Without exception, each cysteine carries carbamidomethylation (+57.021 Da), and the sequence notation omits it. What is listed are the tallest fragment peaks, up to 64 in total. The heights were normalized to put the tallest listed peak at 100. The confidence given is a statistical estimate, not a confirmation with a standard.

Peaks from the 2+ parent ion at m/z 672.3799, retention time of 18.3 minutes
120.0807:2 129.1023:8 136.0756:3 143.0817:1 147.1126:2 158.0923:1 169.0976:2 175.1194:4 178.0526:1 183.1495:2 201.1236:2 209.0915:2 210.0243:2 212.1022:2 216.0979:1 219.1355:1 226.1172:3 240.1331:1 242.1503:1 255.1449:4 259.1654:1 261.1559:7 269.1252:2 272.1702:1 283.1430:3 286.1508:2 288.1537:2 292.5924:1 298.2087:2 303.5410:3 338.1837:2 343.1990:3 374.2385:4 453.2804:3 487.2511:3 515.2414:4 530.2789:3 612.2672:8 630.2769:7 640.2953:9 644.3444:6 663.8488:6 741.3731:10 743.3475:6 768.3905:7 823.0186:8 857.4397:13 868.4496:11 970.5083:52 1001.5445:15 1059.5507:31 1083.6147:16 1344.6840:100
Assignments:
mz,ion
147.1126,y1
261.1559,y2
374.2385,y3
1001.5445,y10
343.1990,b3
515.2414,b5
857.4397,b9
970.5083,b10
1083.6147,b11
129.1023,y1-H2O
768.3905,b8-H2O
487.2511,a5
Likeliest peptide: KVDGDGTIALINK
Confidence: 99%
Mods: none | Chemical formula: C58H102N16O20 | Precursor mass error: -0.3 ppm | Explained intensity: 34% | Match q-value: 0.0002 | Protein match: NAD(P)-binding domain-containing protein (CHLRE_06g269050v5, A0A2K3DN68) | Species: Chlamydomonas reinhardtii | Neutral mass: 1342.745 Da | Order not shown by the fragments: K1-D3, G4-D5, G6-A9

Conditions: Material from Chlamydomonas reinhardtii was analysed. Conditions of this sample: material: cells, membrane-enriched pellet; treatment: UV-B; time: 16 h; medium: High Salt Medium. The proteins had been digested by trypsin. The instrument in this experiment was Q Exactive HF.